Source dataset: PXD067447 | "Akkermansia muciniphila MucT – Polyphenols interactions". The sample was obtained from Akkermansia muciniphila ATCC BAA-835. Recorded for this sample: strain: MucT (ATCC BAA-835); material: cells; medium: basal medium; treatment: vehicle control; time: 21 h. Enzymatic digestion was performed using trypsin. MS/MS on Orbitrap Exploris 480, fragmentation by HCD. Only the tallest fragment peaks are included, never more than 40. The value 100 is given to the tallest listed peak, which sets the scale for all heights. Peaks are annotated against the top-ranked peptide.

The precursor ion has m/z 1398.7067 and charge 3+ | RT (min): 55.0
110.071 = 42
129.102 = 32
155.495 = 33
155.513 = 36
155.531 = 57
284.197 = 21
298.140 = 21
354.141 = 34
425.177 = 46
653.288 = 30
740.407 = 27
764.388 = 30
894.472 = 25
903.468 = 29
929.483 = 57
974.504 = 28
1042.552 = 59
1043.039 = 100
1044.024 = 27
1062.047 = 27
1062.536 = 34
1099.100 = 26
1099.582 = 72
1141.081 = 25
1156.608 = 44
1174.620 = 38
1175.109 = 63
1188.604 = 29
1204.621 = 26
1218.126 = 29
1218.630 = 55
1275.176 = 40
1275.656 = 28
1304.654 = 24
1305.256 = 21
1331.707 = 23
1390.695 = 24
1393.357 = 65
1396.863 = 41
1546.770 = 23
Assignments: 110.071 imm. H, 284.197 b3, 298.140 internal PAE, 740.407 y6, 764.388 y13-H2O^2, 903.468 y7, 974.504 y8, 1042.552 y18^2, 1099.100 y19^2, 1156.608 y20^2, 1188.604 b11, 1275.656 b12
Hits:
#1 AVIYADNDRLGSTYTIEDIPAELKEEAELAYHELVSR, 0.90
Modified residues: none | Error: +4.2 ppm | Intensity explained: 26% | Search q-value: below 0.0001 | Protein's organism: Akkermansia muciniphila | Precursor neutral mass: 4193.098 Da | Stretches of unproven order: A1-I3, Y4-G11, T13-E17, P20-L29, H32-R37